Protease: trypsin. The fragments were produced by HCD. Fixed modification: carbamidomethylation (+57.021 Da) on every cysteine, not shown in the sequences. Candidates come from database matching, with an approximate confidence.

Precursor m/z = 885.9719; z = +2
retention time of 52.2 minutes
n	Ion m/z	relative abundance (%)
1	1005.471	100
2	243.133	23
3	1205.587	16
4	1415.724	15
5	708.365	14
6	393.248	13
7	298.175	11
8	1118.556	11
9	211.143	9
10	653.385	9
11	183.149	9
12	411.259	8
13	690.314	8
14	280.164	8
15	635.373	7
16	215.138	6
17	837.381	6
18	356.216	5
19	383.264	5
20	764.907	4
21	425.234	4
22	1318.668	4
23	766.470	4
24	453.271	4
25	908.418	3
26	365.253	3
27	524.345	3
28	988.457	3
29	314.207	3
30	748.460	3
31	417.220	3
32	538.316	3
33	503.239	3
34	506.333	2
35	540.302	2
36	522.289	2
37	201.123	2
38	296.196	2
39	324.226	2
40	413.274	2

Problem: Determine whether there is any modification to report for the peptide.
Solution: No, none to report.

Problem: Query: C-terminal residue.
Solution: Arginine, written R.

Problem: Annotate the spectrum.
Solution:
- y9, 1005.471
- b2, 243.133
- y11, 1205.587
- y13, 1415.724
- y13++, 708.365
- internal-PLS, 298.175
- y10, 1118.556
- internal-LP, 211.143
- b6, 653.385
- internal-LP-CO, 183.149
- internal-LPLS, 411.259
- y6, 690.314
- internal-PLS-H2O, 280.164
- b6-H2O, 635.373
- a2, 215.138
- y7, 837.381
- b3, 356.216
- y14++, 764.907
- y12, 1318.668
- b7, 766.470
- b4, 453.271
- y8, 908.418
- internal-LSL, 314.207
- b7-H2O, 748.460
- y3, 417.220
- y9++, 503.239
- internal-LS, 201.123
- internal-LSL-H2O, 296.196
- internal-LPL, 324.226

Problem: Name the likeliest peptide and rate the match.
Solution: IELPLSLPAFGSEQNR, 0.99

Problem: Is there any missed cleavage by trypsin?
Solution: It has none.

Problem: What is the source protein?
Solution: ATP-dependent RNA helicase homolog DQX1 (DQX1, Q8TE96), residues 573 to 588.

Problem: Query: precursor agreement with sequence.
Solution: The computed m/z is 885.9729; the error is therefore -1.1 ppm.